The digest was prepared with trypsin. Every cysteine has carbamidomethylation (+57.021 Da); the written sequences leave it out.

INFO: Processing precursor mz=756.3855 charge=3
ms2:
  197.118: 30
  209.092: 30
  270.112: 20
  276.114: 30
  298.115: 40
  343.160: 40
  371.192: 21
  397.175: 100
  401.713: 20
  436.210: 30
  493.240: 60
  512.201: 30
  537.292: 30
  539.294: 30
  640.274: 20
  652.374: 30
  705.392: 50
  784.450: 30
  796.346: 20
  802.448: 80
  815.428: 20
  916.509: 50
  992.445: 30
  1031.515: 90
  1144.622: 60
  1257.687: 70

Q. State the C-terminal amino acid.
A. The residue is lysine (K).

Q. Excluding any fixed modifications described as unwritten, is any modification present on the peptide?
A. Yes. To report: cyclisation to pyroglutamate on the N-terminus.

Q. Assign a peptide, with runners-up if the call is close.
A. [-17.0265]-QWVDQSSPVLLDNPVLGSMAK (prob. 99%)

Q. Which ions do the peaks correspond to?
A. 436.210 (y4), 493.240 (y5), 705.392 (y7), 802.448 (y8), 401.713 (y8^2+), 916.509 (y9), 1031.515 (y10), 1144.622 (y11), 1257.687 (y12), 298.115 (b2), 397.175 (b3), 512.201 (b4), 640.274 (b5), 784.450 (y8-H2O), 796.346 (b7-H2O), 992.445 (b9-H2O), 270.112 (a2), 343.160 (int VDQ), 371.192 (int SSPV)

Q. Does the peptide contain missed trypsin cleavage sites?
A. No missed sites.

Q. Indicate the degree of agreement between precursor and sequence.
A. +1.9 ppm, based on a calculated m/z of 756.3841.

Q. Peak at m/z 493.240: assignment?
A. The peak at m/z 493.240 belongs to y5, i.e. the last 5 residues (GSMAK), charge 1+.